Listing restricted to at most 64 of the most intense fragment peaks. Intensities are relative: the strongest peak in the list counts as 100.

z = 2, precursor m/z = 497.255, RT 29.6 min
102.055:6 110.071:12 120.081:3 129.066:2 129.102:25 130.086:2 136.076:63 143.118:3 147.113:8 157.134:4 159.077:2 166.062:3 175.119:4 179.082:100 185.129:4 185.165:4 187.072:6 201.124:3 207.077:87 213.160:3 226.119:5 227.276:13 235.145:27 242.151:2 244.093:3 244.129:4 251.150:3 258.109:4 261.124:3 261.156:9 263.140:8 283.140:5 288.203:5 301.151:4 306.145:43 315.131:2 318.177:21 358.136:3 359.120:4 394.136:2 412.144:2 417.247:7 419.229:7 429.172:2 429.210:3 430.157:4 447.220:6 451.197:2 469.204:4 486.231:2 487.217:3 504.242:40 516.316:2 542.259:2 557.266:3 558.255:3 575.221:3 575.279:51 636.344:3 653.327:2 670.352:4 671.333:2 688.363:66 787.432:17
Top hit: [Carbamyl]-YVLAGEGNK
Match confidence: 90%
PTMs: carbamylation on the N-terminus
Molecular formula: C43H68N12O15
Monoisotopic mass: 992.4927 Da
Explained intensity: 82%
Bond coverage: 8 of 8
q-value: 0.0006
Fragment annotation: 147.113 y1, 261.156 y2, 318.177 y3, 447.220 y4, 504.242 y5, 575.279 y6, 688.363 y7, 787.432 y8, 207.077 b1, 306.145 b2, 419.229 b3, 129.102 y1-18, 130.086 y1-17, 244.129 y2-17, 301.151 y3-17, 429.210 y4-18, 486.231 y5-18, 487.217 y5-17, 557.266 y6-18, 558.255 y6-17, 670.352 y7-18, 671.333 y7-17, 179.082 a1, 129.066 int AG, 157.134 int LA-28, 159.077 int GE-28, 185.129 int LA, 185.165 int VL-28, 187.072 int GE, 213.160 int VL, 242.151 int LAG, 244.093 int GEG, 258.109 int AGE, 315.131 int AGEG, 358.136 int GEGN, 102.055 E immonium, 136.076 Y immonium

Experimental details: Peptides were produced with trypsin as the protease. Fragmentation method: HCD.